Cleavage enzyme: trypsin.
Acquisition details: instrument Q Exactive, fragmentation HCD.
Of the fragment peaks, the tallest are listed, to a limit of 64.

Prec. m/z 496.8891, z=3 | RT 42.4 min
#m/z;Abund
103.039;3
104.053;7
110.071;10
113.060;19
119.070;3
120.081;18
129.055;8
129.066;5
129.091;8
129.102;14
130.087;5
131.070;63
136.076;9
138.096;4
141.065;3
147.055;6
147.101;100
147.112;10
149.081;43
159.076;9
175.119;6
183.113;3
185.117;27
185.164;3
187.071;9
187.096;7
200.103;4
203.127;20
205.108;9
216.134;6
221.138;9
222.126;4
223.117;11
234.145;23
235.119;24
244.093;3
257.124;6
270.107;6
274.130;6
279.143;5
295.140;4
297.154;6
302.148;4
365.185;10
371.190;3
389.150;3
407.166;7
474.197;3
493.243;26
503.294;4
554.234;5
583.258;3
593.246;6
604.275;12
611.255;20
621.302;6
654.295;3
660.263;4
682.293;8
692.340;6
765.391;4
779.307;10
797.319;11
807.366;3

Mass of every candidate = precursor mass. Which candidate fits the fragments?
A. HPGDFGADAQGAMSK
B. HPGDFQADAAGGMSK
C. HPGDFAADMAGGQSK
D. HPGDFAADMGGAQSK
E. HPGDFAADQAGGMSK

HPGDFGADAQGAMSK, listed as A. Ion types: b and y; matched: 13 for A, 9 for B, 5 for C, 5 for D and 6 for E.

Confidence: 0.99
Annotation: 147.112 y1, 234.145 y2, 365.185 y3, 493.243 y5, 621.302 y6, 692.340 y7, 807.366 y8, 235.119 b2, 407.166 b4, 554.234 b5, 611.255 b6, 682.293 b7, 797.319 b8, 129.102 y1-H2O, 130.087 y1-NH3, 216.134 y2-H2O, 604.275 y6-NH3, 302.148 y6-H2O^2+, 274.130 b3-H2O, 593.246 b6-H2O, 779.307 b8-H2O, 583.258 a6, 654.295 a7, 244.093 int GAD, 257.124 int AQG, 270.107 int PGD, 474.197 int PGDFG, 104.053 imm(M), 110.071 imm(H), 120.081 imm(F)